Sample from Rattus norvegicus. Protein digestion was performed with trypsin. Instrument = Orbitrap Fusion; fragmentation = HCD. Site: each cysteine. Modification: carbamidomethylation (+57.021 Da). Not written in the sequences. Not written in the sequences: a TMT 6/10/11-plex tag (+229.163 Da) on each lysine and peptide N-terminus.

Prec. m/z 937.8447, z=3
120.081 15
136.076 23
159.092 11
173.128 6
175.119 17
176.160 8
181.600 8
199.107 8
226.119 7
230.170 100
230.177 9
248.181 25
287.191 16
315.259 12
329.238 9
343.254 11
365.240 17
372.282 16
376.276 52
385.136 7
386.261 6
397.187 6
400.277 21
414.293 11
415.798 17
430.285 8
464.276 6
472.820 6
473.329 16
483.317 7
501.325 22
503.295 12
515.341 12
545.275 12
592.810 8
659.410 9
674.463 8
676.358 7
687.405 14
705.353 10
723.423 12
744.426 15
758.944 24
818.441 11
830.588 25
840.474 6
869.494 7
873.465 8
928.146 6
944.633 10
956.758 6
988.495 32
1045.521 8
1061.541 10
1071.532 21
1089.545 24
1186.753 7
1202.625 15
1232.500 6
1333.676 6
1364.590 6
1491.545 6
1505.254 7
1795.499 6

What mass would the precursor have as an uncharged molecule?
2810.512 Da, found by subtracting 1.00728 from the m/z and multiplying the difference by 3.

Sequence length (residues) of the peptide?
18 residues.

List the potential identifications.
1) GITWGEDTLMEYLENPKK, secure

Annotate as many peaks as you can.
ion	m/z
y1+ +K	376.276
y3+ +PK	830.588
y3++	415.798
y4+ +N	944.633
y4++	472.820
y6+ +LE	1186.753
b1+ +G	287.191
b2+ +I	400.277
b3+ +T	501.325
b4+ +W	687.405
b5+ +G	744.426
b6+ +E	873.465
b7+ +D	988.495
b8+ +T	1089.545
b9+ +L	1202.625
b10+ +M	1333.676
b3-H2O+	483.317
b8-H2O+	1071.532
a2+	372.282
a3+	473.329
a4+	659.410
imm(Y)	136.076
imm(W)	159.092
whole tag	230.170